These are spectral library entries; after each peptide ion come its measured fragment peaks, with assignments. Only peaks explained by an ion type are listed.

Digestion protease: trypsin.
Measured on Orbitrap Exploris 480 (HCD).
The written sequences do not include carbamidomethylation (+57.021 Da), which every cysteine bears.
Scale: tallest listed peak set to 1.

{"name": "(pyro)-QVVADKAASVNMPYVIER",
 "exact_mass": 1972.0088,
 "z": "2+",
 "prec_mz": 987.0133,
 "peaks": [[175.1187,0.261,"y1"],[244.1288,0.255,"int DK"],[282.1803,0.084,"a3"],[286.1392,0.256,"int VAD"],[304.1611,0.142,"y2"],[310.1755,0.423,"b3"],[315.1656,0.130,"int ADK"],[381.2128,0.181,"b4"],[386.2028,0.101,"int ADKA"],[417.2455,0.203,"y3"],[496.2401,0.151,"b5"],[516.3145,0.070,"y4"],[606.3237,0.051,"b6-H2O"],[624.3351,0.058,"b6"],[667.3774,0.064,"a7"],[677.3602,0.293,"b7-H2O"],[695.3715,0.555,"b7"],[739.3951,0.325,"y13++"],[759.4027,0.050,"y6-NH3"],[766.4086,0.283,"b8"],[776.4290,0.727,"y6"],[796.9077,0.121,"y14++"],[797.4089,0.132,"y14++ isotope"],[832.4261,0.136,"y15++"],[835.4318,0.054,"b16++"],[853.4394,0.057,"b9"],[907.4700,0.261,"y7"],[934.4997,0.052,"b10-H2O"],[952.5115,0.052,"b10"],[978.0059,0.167,"parent-H2O++"],[978.5026,0.290,"parent-NH3++"],[1021.5125,0.630,"y8"],[1066.5525,0.071,"b11"],[1120.5817,0.346,"y9"],[1197.5907,0.086,"b12"],[1207.6133,0.825,"y10"],[1278.6500,1.000,"y11"],[1349.6881,0.901,"y12"],[1477.7825,0.118,"y13"],[1592.8104,0.080,"y14"]]}
Confidence in the match: confident

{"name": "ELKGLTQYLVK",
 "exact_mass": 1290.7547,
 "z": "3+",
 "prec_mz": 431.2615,
 "peaks": [[101.0709,0.379,"Imm-Q"],[102.0552,0.106,"a1"],[129.1022,0.947,"y1-H2O"],[130.0862,0.434,"y1-NH3"],[136.0756,0.644,"Imm-Y"],[147.1128,1.000,"y1"],[215.1386,0.156,"a2"],[246.1811,0.596,"y2"],[312.6919,0.108,"b6-H2O++"],[353.2187,0.094,"b3-H2O"],[359.2663,0.204,"y3"],[367.7116,0.084,"y6-NH3++"],[410.2404,0.332,"b4-H2O"],[504.2809,0.099,"int QYLV"],[522.3298,0.530,"y4"],[523.3259,0.528,"b5-H2O"],[633.3596,0.290,"y5-NH3"],[650.3824,0.142,"y5"],[752.4307,0.084,"b7-H2O"]]}
Confidence in the match: probable